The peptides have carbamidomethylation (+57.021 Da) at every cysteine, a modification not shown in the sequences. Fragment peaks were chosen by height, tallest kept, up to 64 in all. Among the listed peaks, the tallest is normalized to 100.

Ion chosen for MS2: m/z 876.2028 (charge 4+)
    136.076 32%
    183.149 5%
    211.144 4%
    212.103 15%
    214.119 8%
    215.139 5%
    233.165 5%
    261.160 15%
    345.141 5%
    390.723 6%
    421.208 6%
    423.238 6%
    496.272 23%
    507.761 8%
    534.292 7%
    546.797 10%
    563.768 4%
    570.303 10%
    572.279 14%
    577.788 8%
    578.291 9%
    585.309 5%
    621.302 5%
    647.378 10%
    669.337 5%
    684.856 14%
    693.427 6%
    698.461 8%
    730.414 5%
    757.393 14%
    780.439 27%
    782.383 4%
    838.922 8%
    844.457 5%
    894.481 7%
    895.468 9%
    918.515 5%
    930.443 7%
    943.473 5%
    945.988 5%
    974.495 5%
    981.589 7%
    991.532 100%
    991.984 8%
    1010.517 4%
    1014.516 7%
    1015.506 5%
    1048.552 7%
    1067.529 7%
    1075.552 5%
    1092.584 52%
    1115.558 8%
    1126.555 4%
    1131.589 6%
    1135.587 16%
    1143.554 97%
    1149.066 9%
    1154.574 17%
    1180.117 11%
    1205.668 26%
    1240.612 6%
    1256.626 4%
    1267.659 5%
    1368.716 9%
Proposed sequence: VNSQRPFNAEPPPELLTENYITPNPIFFTR, probability 0.99
Modified residues: none
Precursor mass error: +2.6 ppm
Bonds covered: 20 of 29
Source protein: Sulfite oxidase, mitochondrial (SUOX, P51687)
Protein positions: 188-217
Observed mass: 3500.782 Da
Residues whose order the peaks leave open: V1-N2, S3-R5, P6-N8, P13-E14, P25-I26, F28-R30
Peak assignments: 136.076 [imm Y] | 183.149 [internal PI-CO] | 211.144 [internal PI] | 212.103 [internal PN] | 214.119 [b2] | 215.139 [internal LT] | 233.165 [internal IF-CO] | 261.160 [internal IF] | 345.141 [internal TEN] | 390.723 [y6++] | 421.208 [internal EPPP] | 423.238 [y3] | 496.272 [y8++] | 507.761 [b9++] | 534.292 [internal PPPEL] | 546.797 [y9++] | 563.768 [b10-NH3++] | 570.303 [y4] | 572.279 [b10++] | 585.309 [b5] | 647.378 [internal PPPELL] | 669.337 [b12++] | 780.439 [y6] | 782.383 [b14++] | 838.922 [b15++] | 894.481 [y7] | 895.468 [b16++] | 943.473 [b8] | 945.988 [b17++] | 974.495 [y8-NH3] | 991.532 [y8] | 1010.517 [b18++] | 1014.516 [b9] | 1067.529 [b19++] | 1075.552 [y9-NH3] | 1092.584 [y9] | 1115.558 [a10] | 1131.589 [y19++] | 1143.554 [b10] | 1149.066 [b20++] | 1180.117 [y20++] | 1205.668 [y10] | 1240.612 [b11] | 1368.716 [y11]

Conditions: Species: Homo sapiens. Experimental condition: material: prostate tissue, FFPE radical prostatectomy; extract: whole cell protein extract, FASP digest; method: super-SILAC spike-in, SAX fractionation, Q Exactive. Digestion was done with trypsin. Fragmentation used: HCD.